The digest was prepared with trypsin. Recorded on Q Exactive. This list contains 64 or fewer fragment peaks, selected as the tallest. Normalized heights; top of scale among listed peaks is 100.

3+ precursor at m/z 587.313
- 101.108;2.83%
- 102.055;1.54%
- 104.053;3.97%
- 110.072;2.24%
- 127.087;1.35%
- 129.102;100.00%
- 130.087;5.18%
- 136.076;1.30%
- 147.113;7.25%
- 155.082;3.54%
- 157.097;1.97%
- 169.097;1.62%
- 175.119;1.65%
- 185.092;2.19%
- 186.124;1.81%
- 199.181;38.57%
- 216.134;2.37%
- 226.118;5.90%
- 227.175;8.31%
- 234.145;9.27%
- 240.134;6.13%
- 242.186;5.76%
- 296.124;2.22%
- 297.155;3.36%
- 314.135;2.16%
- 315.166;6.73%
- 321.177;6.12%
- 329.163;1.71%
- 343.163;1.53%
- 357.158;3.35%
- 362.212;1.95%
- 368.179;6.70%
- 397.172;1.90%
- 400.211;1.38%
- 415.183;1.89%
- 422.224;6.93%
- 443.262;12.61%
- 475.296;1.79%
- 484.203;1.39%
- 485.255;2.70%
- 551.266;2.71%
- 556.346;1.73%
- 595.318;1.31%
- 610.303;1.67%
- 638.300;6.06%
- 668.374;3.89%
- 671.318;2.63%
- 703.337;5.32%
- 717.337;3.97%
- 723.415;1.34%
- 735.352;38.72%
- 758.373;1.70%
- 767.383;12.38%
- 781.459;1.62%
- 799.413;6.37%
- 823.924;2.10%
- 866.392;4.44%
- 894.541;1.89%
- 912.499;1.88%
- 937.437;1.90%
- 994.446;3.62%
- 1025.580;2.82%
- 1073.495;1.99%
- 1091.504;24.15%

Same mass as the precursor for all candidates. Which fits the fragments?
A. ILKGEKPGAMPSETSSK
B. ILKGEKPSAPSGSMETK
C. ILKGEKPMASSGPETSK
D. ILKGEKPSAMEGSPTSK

Selected: A, ILKGEKPGAMPSETSSK.

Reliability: 0.99
Peak annotations: 101.108 Imm-K, 102.055 Imm-E, 104.053 Imm-M, 127.087 int. PG-CO, 129.102 y1-H2O, 130.087 y1-NH3, 147.113 y1, 155.082 int. PG, 157.097 int. PS-CO, 185.092 int. PS, 186.124 int. KG, 199.181 a2, 216.134 y2-H2O, 226.118 int. PGA, 227.175 b2, 234.145 y2, 242.186 int. LK, 296.124 int. PSE-H2O, 297.155 int. KGE-H2O, 314.135 int. PSE, 315.166 int. KGE, 321.177 y3, 357.158 int. PGAM, 368.179 y7^2+, 415.183 int. PSET, 422.224 y4, 443.262 int. KGEK, 551.266 y5, 610.303 y12^2+, 638.300 y6, 703.337 y14^2+, 717.337 y7-H2O, 735.352 y7, 758.373 y15-H2O^2+, 767.383 y15^2+, 823.924 y16^2+, 866.392 y8, 894.541 b9, 937.437 y9, 994.446 y10, 1025.580 b10, 1073.495 y11-H2O, 1091.504 y11